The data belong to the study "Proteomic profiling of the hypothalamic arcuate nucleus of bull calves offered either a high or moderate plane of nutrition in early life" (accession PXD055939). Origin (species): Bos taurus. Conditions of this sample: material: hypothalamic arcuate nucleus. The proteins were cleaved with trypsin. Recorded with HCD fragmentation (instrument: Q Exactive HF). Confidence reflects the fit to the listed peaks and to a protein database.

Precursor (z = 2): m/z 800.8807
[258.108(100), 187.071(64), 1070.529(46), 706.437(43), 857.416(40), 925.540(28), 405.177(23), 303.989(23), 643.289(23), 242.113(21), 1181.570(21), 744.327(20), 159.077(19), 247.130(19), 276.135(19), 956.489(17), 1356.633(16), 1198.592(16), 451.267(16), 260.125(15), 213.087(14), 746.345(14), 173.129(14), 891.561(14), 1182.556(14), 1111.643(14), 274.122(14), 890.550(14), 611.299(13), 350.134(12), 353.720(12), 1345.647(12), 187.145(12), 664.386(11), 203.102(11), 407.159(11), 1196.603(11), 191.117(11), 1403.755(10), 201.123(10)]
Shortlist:
  TDWQNVFRTYDR (50%)
  anything else (50%)
Observed mass: 1599.747 Da
Fragment matches: [(744.327, "b6"), (857.416, "y6"), (956.489, "y7"), (1070.529, "y8"), (1181.570, "y9-NH3"), (1198.592, "y9")]